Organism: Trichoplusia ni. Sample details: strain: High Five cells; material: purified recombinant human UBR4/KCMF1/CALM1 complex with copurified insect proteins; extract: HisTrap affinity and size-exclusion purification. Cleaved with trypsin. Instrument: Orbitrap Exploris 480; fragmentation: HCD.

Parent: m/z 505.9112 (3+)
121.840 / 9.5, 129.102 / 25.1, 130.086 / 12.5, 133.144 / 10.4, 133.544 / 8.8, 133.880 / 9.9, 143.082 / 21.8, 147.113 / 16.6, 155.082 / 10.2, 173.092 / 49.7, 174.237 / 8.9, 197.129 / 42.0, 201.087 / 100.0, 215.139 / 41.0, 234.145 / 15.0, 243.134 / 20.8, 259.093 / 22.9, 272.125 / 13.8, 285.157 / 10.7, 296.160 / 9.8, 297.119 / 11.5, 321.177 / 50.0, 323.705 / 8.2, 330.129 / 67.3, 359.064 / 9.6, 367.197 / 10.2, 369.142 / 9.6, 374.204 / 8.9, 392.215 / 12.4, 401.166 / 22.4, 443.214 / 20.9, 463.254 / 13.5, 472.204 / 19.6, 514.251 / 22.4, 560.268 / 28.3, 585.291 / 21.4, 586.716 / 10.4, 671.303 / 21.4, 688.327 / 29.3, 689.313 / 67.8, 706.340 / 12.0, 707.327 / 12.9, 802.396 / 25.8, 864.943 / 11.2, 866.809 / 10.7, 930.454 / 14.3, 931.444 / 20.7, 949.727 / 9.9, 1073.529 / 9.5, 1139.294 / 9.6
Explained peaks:
y1	147.113
y2	234.145
y3	321.177
y4	392.215
y5	463.254
y6	560.268
y7	689.313
y8	802.396
y9	931.444
b2	201.087
b3	330.129
b4	443.214
b5	514.251
b6	585.291
y1-H2O	129.102
y1-NH3	130.086
y4-H2O	374.204
y6-NH3^2+	272.125
y7-H2O	671.303
a2	173.092
internal AA	143.082
internal EI-CO	215.139
internal EI	243.134
internal EE	259.093
internal EN(-17.03)AA	369.142
What it could be:
- AEEIAAEIEN(-17.03)AASSK (confidence 75%)
- another sequence or form (confidence 25%)
Observed mass: 1514.712 Da